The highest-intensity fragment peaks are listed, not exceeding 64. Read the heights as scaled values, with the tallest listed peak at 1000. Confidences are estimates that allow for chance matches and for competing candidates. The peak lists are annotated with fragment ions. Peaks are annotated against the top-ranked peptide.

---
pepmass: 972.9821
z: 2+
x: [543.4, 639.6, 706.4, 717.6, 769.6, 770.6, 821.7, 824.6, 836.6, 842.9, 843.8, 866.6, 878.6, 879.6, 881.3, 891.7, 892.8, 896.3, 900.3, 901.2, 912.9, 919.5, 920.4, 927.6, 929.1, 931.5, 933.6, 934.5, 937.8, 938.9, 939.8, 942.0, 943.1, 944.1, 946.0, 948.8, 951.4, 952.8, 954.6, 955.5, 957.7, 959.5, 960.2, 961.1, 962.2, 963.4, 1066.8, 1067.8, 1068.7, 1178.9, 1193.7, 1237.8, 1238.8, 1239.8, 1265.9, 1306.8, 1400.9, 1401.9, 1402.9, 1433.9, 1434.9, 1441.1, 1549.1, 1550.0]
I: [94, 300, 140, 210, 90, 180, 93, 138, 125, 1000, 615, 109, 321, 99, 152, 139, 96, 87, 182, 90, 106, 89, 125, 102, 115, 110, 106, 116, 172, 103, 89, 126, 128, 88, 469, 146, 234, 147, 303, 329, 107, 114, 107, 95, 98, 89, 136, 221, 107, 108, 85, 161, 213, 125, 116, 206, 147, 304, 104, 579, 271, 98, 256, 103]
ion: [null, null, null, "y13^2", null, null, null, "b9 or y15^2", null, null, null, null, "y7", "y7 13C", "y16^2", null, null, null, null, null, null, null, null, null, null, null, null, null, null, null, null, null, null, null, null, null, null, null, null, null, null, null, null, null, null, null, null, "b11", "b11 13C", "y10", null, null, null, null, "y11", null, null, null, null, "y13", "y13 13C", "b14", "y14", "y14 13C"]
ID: LAIVDPASGDQPLYNEDK
Probability correct: 99%
PTMs: none; Chemical formula: C85H133N21O31; Theoretical neutral mass: 1943.9476 Da; Precursor mass error: +1.0 ppm; Intensity explained: 24%; Bond coverage: 7 of 17; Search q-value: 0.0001; Protein: Asparagine synthetase [glutamine-hydrolyzing] (SELMODRAFT_81509, D8QYR0); Residues: 50-67; Species: Selaginella moellendorffii; Order not shown by the fragments: L1-A2, I3-V4, P6-A7, G9-Q11, P12-Y14, N15-K18

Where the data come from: Taxonomy: Selaginella moellendorffii. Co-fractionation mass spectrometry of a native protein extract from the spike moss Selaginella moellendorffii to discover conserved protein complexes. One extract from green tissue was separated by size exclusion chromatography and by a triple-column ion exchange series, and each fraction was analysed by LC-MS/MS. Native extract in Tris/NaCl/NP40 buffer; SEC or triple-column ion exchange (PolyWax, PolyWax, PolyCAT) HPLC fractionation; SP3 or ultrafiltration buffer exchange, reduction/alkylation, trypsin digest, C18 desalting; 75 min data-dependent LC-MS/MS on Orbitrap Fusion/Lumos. Proteolysis: trypsin. What were the spectra measured on? Orbitrap Fusion Lumos. Expect fragment mass errors of up to 0.5 m/z.